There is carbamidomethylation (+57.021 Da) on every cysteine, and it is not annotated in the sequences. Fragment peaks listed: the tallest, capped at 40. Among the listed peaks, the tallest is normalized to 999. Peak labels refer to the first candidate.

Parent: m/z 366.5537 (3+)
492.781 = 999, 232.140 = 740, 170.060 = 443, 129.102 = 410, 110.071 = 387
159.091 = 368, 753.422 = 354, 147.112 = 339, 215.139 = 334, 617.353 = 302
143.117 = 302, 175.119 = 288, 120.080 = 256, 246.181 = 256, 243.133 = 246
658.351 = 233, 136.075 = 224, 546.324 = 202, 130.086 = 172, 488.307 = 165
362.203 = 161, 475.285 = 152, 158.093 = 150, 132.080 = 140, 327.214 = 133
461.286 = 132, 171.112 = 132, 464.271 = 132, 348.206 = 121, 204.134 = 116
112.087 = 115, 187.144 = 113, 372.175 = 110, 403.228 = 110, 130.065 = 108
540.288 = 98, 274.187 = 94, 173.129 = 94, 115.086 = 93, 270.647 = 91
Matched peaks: 175.119 y1, 232.140 y2, 658.351 y6, 464.271 y8++, 492.781 y9++, 171.112 b2, 158.093 y1-NH3, 143.117 a2, 327.214 internal-GIR, 112.087 R-NH3 immonium
Plausible peptides:
1. IGIRPTIDGR [99%]
Mods: none
Chemical formula: C47H84N16O14
Calculated monoisotopic mass: 1096.6353 Da
Precursor mass error: +3.6 ppm
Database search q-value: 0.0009
Neutral mass: 1096.639 Da

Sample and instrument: Conditions of this sample: organism: human gut metagenome; material: feces (ex vivo cultured gut microbiota). Proteins were cut into peptides with trypsin. Mass spectrometer: Orbitrap Exploris 480. Fragmentation method: HCD.